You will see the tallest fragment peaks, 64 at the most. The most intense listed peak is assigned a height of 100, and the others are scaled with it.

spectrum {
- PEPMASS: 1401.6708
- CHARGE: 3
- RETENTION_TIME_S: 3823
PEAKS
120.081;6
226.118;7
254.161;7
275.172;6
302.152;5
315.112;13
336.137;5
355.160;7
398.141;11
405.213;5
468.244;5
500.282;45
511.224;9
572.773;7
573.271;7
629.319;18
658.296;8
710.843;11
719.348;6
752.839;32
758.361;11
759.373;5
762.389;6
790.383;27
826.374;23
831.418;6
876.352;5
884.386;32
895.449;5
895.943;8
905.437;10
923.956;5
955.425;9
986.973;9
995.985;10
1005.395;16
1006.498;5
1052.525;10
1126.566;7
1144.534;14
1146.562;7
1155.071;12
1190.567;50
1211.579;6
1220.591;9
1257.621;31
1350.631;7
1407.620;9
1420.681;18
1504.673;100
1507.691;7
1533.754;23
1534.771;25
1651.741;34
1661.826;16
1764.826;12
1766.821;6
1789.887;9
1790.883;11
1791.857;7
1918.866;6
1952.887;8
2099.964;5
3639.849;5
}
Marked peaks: 1504.673 y13; 1190.567 y10; 500.282 y4; 1651.741 y14; 752.839 y13 2+; 1257.621 b11; 790.383 b7; 826.374 y14 2+; 629.319 y5; 1420.681 b12; 1661.826 b14; 1144.534 b10; 315.112 internal PGC[Carbamidomethyl]; 1764.826 y15; 710.843 b12 2+; 758.361 y6; 1790.883 b15 iso1; 905.437 y7; 1052.525 b19 2+; 995.985 b18 2+; 986.973 b18-H2O 2+; 1407.620 y12; 1789.887 b15; 1952.887 y17; 895.943 b15 2+ iso1; 573.271 b10 2+ iso1; 355.160 internal PQE; 254.161 b2; 572.773 b10 2+; 226.118 internal PQ; 1211.579 b22-NH3 2+; 762.389 a7; 831.418 b14 2+; 719.348 b6; 120.081 immonium F; 275.172 y2; 302.152 internal GMI; 895.449 b15 2+; 336.137 internal FGM; 923.956 b16 2+; 468.244 internal PQEI; 2099.964 y18; 405.213 internal YIQ
Proposed sequence: RPSYTNAPQEIYIQQGSGIFGMIFPGC[Carbamidomethyl]PSTFEEPQQK
Confidence in the match: 0.99
Elemental formula: C188H280N48O58S2 | Error: +0.7 ppm | Explained intensity: 75% | Bond coverage: 22 of 36 | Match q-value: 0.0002 | Source protein: Glycinin G3 (GY3, P11828) | Taxon: Glycine max | Observed mass: 4201.991 Da | Stretches of unproven order: R1-P2, S3-N6, P8-E10, I13-Q14, S17-G18, G21-M22, G26-C27, P28-T30, P34-Q35, Q36-K37

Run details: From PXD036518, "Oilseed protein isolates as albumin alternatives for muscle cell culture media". Experimental condition: organism: Glycine max; material: soybean protein isolate; extract: alkaline extraction, acid precipitation, soluble at pH 7.2, ultrafiltration 3 kDa. For digestion, trypsin was used. Instrument and fragmentation method: Orbitrap Exploris 480, HCD.